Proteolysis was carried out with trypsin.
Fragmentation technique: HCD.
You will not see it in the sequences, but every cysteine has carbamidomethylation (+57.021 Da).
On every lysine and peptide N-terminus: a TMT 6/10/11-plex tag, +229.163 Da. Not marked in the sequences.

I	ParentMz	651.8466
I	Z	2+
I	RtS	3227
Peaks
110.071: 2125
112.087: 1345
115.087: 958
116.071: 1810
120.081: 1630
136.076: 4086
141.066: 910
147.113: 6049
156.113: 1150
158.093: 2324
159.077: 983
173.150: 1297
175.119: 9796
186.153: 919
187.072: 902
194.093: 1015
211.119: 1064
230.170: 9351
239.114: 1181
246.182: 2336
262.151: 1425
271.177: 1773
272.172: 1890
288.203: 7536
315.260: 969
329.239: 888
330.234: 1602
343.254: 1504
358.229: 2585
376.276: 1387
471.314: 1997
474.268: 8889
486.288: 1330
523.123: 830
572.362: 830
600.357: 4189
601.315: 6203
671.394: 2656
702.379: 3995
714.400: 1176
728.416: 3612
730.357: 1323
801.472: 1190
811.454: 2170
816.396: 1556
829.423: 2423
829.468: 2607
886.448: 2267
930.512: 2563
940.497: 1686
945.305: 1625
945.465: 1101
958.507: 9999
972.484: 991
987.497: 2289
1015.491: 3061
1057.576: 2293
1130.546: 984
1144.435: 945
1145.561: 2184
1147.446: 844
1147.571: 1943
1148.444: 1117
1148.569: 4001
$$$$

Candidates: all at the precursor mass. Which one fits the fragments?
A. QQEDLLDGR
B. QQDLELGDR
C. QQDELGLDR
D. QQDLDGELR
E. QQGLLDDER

Result: D, QQDLDGELR.

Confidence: 0.99
Fragment annotation:
- y1, 175.119
- y2, 288.203
- y4, 474.268
- y6, 702.379
- y8, 945.465
- b1, 358.229
- b2, 486.288
- b3, 601.315
- b4, 714.400
- b5, 829.423
- b6, 886.448
- b7, 1015.491
- y1-NH3, 158.093
- y2-NH3, 271.177
- a1, 330.234
- a7, 987.497
- immonium R-NH3, 112.087
- whole tag, 230.170